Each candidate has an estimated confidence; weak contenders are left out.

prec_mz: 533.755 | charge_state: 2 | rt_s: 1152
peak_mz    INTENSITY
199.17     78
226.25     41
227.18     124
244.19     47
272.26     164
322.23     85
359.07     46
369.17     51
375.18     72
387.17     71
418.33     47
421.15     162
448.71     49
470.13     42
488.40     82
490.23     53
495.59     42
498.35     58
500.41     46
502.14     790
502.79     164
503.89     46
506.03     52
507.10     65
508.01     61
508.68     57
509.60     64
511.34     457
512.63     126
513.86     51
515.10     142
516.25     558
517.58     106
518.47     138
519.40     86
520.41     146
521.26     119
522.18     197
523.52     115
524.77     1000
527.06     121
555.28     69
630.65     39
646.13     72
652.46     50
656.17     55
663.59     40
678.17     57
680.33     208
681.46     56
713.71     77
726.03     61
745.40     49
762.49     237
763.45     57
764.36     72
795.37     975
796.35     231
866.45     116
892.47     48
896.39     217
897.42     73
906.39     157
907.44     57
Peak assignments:
y2	322.23
y3	421.15
y4	520.41
y5	680.33
y6	795.37
y7	896.39
b2	272.26
b3	387.17
b6	745.40
b7	892.47
b3-H2O	369.17
a2	244.19
a3	359.07
prec-H2O(2+)	524.77
y5+i	681.46
y6+i	796.35
y7+i	897.42
Top candidate: (cam)-LTDC(cam)VVM(ox)R [good]
Modified residues: carbamidomethylation on the N-terminus, carbamidomethylation on C4 and oxidation on M7; Molecular formula: C42H75N13O15S2; Theoretical neutral mass: 1065.4947 Da; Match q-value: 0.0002; Residues the ladder does not order: none

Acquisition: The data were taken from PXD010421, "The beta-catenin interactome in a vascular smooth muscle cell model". Origin (species): Rattus norvegicus. Recorded for this sample: strain: A10 (ATCC CRL-1476); material: aortic vascular smooth muscle cells; medium: high glucose DMEM with 10% fetal bovine serum; treatment: rabbit serum control pull-down; extract: immunoprecipitate eluate. The peptides come from proteins digested with trypsin. Instrument and fragmentation method: LTQ Orbitrap Elite, CID. Expect fragment mass errors of up to 0.5 m/z.